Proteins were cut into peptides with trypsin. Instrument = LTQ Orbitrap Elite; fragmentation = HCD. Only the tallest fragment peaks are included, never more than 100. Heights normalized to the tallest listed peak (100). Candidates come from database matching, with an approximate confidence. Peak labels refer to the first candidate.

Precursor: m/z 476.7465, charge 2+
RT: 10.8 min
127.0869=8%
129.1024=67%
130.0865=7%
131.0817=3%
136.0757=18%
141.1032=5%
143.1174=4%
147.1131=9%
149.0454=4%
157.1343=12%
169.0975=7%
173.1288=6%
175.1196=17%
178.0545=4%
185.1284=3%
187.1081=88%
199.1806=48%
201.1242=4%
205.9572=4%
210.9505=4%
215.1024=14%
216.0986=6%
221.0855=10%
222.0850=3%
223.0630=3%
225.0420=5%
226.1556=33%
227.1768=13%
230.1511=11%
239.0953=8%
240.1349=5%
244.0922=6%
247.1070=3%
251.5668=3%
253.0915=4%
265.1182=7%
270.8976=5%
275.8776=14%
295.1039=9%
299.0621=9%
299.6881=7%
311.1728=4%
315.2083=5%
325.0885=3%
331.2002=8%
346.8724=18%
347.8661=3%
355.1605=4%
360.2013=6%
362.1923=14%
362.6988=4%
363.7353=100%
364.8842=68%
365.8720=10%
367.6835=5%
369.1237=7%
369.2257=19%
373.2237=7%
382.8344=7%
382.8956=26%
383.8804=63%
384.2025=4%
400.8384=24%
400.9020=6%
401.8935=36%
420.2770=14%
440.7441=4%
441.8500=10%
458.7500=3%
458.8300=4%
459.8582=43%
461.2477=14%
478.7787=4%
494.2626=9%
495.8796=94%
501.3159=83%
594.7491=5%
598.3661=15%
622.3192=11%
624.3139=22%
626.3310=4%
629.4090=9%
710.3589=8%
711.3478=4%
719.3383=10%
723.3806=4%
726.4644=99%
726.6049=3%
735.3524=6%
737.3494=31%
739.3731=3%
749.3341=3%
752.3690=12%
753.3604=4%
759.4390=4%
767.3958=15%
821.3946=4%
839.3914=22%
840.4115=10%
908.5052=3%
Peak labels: y7 839.3914; y5 624.3139; imm Y 136.0757; y1 175.1196; y4 461.2477; y6 752.3690; y3 360.2013; y6-NH3 735.3524; a2 173.1288; y6-H2O 2+ 367.6835; b3-H2O 311.1728; b2 201.1242; y7-H2O 821.3946
First choice: ISQYTGQR (probable, 90%)
Molecular formula: C40H65N13O14
Bonds covered: 6 of 7
Stretches of unproven order: G6-Q7